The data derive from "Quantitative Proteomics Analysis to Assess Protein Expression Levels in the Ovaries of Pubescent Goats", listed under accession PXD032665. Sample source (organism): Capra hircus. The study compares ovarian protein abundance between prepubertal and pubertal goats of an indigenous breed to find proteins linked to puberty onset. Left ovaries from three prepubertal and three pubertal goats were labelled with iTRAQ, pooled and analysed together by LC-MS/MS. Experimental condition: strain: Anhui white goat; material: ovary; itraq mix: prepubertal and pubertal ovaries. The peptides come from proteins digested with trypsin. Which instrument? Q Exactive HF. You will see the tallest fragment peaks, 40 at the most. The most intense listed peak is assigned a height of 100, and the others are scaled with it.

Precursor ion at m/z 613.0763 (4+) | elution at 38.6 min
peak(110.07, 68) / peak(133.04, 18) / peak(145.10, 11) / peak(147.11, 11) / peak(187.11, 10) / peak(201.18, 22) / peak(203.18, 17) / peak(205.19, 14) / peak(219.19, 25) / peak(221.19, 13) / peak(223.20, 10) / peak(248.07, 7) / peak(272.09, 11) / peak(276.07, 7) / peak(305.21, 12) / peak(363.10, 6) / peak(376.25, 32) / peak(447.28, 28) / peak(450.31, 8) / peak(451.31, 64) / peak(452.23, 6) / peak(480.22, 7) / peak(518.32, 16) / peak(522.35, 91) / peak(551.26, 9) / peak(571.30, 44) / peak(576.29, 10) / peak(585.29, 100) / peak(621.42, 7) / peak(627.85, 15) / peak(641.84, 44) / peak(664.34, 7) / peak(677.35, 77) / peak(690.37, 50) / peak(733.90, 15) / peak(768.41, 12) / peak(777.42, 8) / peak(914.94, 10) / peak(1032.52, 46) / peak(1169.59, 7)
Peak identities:
y1: 451.31
y2: 522.35
y3: 621.42
b1: 376.25
b2: 447.28
b3: 518.32
b5: 690.37
b9: 1032.52
b10: 1169.59
b10(2+): 585.29
b11(2+): 641.84
b12(2+): 677.35
b13(2+): 733.90
b14(2+): 777.42
b16(2+): 914.94
b10-H2O(2+): 576.29
b14-H2O(2+): 768.41
int SC(cam): 248.07
int SC(cam)D: 363.10
immonium H: 110.07
immonium C(cam): 133.04
Peptide call: (itraq8)-AAAGDLGGDHLALSC(cam)DVAK(itraq8)
P(correct): 0.99
Modifications: an iTRAQ 8-plex tag on the N-terminus, carbamidomethylation on C15 and an iTRAQ 8-plex tag on K19 | Elemental formula: C90[13C]14H173N29[15N]2O34S | Calculated monoisotopic mass: 2448.2892 Da | Precursor mass error: -5.4 ppm | Share of listed intensity explained: 73% | Bond coverage: 13 of 18 | Order taken from the database: G4-D5, L6-D9, C15-D16